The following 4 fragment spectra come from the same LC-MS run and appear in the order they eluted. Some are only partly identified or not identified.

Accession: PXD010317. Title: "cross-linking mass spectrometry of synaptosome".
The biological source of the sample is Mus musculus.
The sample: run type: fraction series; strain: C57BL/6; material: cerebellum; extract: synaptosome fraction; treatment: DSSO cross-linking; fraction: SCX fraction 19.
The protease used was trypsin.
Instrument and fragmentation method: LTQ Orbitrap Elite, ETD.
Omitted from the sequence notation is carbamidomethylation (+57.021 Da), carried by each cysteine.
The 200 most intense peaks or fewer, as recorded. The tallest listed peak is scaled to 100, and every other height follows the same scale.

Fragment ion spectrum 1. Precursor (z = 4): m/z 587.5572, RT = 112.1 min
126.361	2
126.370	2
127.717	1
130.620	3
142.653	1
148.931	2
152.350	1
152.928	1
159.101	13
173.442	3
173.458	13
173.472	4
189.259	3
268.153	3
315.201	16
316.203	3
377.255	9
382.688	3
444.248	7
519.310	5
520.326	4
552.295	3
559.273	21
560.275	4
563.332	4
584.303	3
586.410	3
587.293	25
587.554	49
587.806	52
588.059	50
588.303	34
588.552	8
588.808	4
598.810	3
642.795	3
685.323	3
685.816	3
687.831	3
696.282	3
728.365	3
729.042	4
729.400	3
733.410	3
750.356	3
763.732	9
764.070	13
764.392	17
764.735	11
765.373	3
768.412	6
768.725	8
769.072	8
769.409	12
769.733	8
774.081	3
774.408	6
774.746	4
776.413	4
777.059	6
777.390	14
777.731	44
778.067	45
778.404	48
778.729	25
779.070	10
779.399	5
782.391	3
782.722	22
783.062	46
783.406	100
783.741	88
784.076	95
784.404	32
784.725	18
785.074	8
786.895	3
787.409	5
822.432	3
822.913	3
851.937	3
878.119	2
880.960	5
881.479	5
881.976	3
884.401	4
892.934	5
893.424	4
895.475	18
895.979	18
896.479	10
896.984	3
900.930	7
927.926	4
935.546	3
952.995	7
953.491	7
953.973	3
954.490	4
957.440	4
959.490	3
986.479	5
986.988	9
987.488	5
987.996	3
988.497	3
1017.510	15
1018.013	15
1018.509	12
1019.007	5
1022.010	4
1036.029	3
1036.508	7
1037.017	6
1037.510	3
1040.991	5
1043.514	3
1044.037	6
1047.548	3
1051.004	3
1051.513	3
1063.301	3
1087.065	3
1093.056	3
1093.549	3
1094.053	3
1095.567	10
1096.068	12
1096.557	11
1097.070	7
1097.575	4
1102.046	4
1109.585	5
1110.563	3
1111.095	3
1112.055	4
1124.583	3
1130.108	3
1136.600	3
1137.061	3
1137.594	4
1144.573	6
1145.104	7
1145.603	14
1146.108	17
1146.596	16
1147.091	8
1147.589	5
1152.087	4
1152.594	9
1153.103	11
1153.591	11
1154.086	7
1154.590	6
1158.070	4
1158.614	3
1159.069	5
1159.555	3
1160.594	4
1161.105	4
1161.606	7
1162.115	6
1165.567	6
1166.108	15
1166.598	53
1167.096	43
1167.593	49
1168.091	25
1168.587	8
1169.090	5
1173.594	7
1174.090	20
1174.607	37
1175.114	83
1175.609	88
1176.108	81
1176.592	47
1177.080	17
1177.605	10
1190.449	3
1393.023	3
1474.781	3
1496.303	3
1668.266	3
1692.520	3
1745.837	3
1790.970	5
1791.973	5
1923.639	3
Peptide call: FVLAPCATPAEAFIQRDERR
Chance of being right: 90%
What each peak is: 159.101 -> z1, 315.201 -> z2, 316.203 -> z2 13C, 377.255 -> c3, 444.248 -> z3, 552.295 -> z8++, 559.273 -> z4, 560.275 -> z4 13C, 587.554 -> p++++, 587.806 -> p++++ 13C, 588.059 -> p++++ 13C2, 786.895 -> z13++, 822.432 -> z14++, 895.475 -> c16++, 895.979 -> c16++ 13C, 896.479 -> c16++ 13C2, 896.984 -> c16++ 13C3, 952.995 -> c17++, 953.491 -> c17++ 13C, 986.479 -> z17++, 986.988 -> z17++ 13C, 987.488 -> z17++ 13C2, 987.996 -> z17++ 13C3, 1017.510 -> c18++, 1018.013 -> c18++ 13C, 1018.509 -> c18++ 13C2, 1019.007 -> c18++ 13C3, 1095.567 -> c19++, 1096.068 -> c19++ 13C, 1173.594 -> c11-H

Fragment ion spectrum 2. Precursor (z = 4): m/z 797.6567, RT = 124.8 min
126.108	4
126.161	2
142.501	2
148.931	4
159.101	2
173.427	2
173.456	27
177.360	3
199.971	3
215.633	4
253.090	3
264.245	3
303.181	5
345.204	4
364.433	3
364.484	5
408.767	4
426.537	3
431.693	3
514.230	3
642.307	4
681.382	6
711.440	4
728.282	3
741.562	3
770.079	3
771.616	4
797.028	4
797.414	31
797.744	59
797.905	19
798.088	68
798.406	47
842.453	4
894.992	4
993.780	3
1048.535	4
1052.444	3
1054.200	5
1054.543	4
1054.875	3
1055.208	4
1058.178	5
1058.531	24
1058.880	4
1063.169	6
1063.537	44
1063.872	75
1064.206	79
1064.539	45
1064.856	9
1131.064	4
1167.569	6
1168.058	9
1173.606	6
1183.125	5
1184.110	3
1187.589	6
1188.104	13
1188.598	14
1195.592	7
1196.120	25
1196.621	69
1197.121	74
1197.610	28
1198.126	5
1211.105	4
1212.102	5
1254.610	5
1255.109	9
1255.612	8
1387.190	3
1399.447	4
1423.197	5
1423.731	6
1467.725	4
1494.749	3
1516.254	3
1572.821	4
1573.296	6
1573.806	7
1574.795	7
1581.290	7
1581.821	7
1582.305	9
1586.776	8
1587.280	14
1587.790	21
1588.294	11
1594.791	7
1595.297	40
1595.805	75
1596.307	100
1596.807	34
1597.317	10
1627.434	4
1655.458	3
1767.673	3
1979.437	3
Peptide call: RELAGVLPQVHGSWESLNEDWSAPPASVR
Chance of being right: 60%
What each peak is: 159.101 -> z1, 303.181 -> c2, 345.204 -> z3, 681.382 -> z7, 1211.105 -> c21++, 1254.610 -> c22++, 1255.109 -> c22++ 13C, 1255.612 -> c22++ 13C2, 1387.190 -> c25++

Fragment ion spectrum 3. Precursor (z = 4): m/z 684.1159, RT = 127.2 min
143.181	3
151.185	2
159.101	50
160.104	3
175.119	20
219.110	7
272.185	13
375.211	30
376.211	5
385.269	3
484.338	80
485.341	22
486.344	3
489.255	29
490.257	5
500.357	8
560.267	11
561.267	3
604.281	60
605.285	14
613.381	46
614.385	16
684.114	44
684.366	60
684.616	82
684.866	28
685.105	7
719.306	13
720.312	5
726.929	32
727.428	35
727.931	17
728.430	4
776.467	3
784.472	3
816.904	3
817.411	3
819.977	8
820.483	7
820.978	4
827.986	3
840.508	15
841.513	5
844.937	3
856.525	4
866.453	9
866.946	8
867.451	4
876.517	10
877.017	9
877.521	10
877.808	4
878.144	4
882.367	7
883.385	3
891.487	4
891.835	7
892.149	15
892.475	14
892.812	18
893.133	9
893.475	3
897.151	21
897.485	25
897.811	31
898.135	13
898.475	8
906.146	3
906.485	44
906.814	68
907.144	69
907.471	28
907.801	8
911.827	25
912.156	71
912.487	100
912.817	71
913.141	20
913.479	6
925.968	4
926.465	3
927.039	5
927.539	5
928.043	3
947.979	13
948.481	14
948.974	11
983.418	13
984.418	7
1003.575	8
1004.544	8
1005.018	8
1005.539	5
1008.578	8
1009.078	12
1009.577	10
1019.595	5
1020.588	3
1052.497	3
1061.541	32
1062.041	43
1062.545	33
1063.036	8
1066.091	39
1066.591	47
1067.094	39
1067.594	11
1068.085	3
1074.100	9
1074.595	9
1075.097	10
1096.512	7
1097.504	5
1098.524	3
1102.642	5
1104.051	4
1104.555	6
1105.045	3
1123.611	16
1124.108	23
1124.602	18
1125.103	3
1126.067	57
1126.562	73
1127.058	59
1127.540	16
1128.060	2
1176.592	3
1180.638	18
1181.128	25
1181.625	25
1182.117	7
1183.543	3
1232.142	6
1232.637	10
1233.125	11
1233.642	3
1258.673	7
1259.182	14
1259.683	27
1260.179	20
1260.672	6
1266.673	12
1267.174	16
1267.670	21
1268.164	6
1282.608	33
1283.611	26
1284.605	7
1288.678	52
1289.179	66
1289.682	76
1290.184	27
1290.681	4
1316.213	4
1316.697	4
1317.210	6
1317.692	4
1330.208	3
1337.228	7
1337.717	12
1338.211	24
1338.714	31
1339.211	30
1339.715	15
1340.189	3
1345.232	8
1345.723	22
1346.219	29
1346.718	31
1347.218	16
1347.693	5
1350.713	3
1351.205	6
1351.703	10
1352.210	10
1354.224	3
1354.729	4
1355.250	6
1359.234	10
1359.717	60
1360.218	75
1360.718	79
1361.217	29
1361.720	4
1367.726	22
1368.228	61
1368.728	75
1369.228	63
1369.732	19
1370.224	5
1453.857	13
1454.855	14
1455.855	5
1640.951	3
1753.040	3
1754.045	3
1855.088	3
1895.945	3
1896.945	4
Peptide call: SNRNDDYTLSVRPPVYLNEVILR
Chance of being right: 99%
What each peak is: 159.101 -> z1, 160.104 -> z1 13C, 175.119 -> y1, 219.110 -> c2, 272.185 -> z2, 375.211 -> c3, 376.211 -> c3 13C, 385.269 -> z3, 484.338 -> z4, 485.341 -> z4 13C, 486.344 -> z4 13C2, 489.255 -> c4, 490.257 -> c4 13C, 500.357 -> y4, 604.281 -> c5, 605.285 -> c5 13C, 613.381 -> z5, 614.385 -> z5+H, 684.114 -> p++++, 684.366 -> p++++ 13C, 684.616 -> p++++ 13C2, 684.866 -> p++++ 13C3, 719.306 -> c6, 720.312 -> c6 13C, 726.929 -> z12++, 727.428 -> z6, 728.430 -> z6+H, 776.467 -> z13++, 816.904 -> c14++, 817.411 -> c14++ 13C, 819.977 -> z14++, 820.483 -> z14++ 13C, 820.978 -> z14++ 13C2, 840.508 -> z7, 841.513 -> z7+H, 856.525 -> y7, 866.453 -> c15++, 876.517 -> z15++, 877.017 -> z15++ 13C, 877.521 -> z15++ 13C2, 882.367 -> c7, 927.039 -> z16++, 927.539 -> z16++ 13C, 928.043 -> z16++ 13C2, 947.979 -> c16++, 948.481 -> c16++ 13C, 948.974 -> c16++ 13C2, 983.418 -> c8, 984.418 -> c8 13C, 1003.575 -> z8, 1008.578 -> z17++, 1009.078 -> z17++ 13C, 1009.577 -> z17++ 13C2, 1019.595 -> y8, 1061.541 -> c18++, 1062.041 -> c18++ 13C, 1062.545 -> c18++ 13C2, 1066.091 -> z18++, 1066.591 -> z18++ 13C, 1067.094 -> z18++ 13C2, 1067.594 -> z18++ 13C3, 1096.512 -> c9, 1102.642 -> z9, 1123.611 -> z19++, 1124.108 -> z19++ 13C, 1124.602 -> z19++ 13C2, 1125.103 -> z19++ 13C3, 1126.067 -> c19++, 1126.562 -> c19++ 13C, 1127.058 -> c19++ 13C2, 1180.638 -> z20++, 1183.543 -> c10, 1232.142 -> c21++, 1232.637 -> c21++ 13C, 1258.673 -> z21++, 1259.182 -> z21++ 13C, 1259.683 -> z21++ 13C2, 1260.179 -> z21++ 13C3, 1282.608 -> c11, 1283.611 -> c11 13C, 1284.605 -> c11 13C2, 1288.678 -> c22++, 1289.179 -> c22++ 13C, 1289.682 -> c22++ 13C2, 1290.184 -> c22++ 13C3, 1453.857 -> z12+H, 1454.855 -> z12+H 13C, 1455.855 -> z12+H 13C2, 1753.040 -> z15+H, 1754.045 -> z15+H 13C

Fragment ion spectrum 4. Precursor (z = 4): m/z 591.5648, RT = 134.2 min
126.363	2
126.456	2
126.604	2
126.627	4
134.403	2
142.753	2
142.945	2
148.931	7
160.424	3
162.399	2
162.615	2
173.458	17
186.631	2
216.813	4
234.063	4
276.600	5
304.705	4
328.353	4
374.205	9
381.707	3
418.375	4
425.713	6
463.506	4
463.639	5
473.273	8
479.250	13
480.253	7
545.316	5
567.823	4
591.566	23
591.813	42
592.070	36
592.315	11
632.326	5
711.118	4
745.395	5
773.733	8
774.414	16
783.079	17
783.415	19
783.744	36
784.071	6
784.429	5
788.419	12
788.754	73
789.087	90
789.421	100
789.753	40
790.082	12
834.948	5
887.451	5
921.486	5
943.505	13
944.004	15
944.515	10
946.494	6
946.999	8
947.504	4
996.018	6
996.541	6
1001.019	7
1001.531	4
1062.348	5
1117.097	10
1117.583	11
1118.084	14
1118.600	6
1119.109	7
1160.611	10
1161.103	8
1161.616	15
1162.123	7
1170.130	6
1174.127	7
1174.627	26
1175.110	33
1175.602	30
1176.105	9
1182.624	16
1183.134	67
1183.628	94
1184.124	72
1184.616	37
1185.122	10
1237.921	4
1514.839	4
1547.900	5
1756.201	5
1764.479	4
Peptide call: NEIVFPAGILQAPFYAHNHPK
Chance of being right: 90%
What each peak is: 160.424 -> z4+++, 374.205 -> c3, 425.713 -> z7++, 473.273 -> c4, 479.250 -> z4, 480.253 -> z4 13C, 591.566 -> p++++, 591.813 -> p++++ 13C, 592.070 -> p++++ 13C2, 632.326 -> y5, 745.395 -> c20+++, 788.419 -> p+++, 943.505 -> c17++, 944.004 -> c17++ 13C, 946.494 -> z17++, 946.999 -> z17++ 13C, 947.504 -> z17++ 13C2, 996.018 -> z18++, 1117.097 -> z20++, 1117.583 -> c20++, 1118.084 -> c20++ 13C, 1514.839 -> c14